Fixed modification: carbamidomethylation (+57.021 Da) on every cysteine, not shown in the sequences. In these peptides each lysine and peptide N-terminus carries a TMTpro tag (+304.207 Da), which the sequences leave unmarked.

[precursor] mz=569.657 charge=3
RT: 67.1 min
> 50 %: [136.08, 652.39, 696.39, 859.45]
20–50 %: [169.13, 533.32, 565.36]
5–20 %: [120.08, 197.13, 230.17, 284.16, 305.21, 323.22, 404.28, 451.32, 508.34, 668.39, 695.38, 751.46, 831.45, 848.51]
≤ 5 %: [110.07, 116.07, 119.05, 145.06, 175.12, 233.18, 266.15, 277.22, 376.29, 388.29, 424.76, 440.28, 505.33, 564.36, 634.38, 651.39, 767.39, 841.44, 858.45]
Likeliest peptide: VEYYPVSGGK - 0.99
Modifications: only the fixed ones; Theoretical neutral mass: 1705.9536 Da; Explained intensity: 89%; Cleavages seen: 9 of 9; Source protein: Collagen alpha-1(XII) chain (COL12A1, Q99715); Observed mass: 1705.949 Da
Marked peaks: {"136.08": "Imm-Y", "145.06": "int. SG", "169.13": "int. PV-CO", "197.13": "int. PV", "266.15": "int. PVS-H2O", "284.16": "int. PVS", "305.21": "intact tag", "376.29": "a_1", "404.28": "b_1", "424.76": "y_6++", "451.32": "y_1", "505.33": "a_2", "508.34": "y_2", "533.32": "b_2", "565.36": "y_3", "634.38": "y_4-H2O", "652.39": "y_4", "668.39": "a_3", "696.39": "b_3", "751.46": "y_5", "831.45": "a_4", "841.44": "b_4-H2O", "848.51": "y_6", "859.45": "b_4"}

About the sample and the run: Material from Homo sapiens was analysed. Digestion of the proteins employed trypsin. Acquired on Orbitrap Exploris 480 with HCD.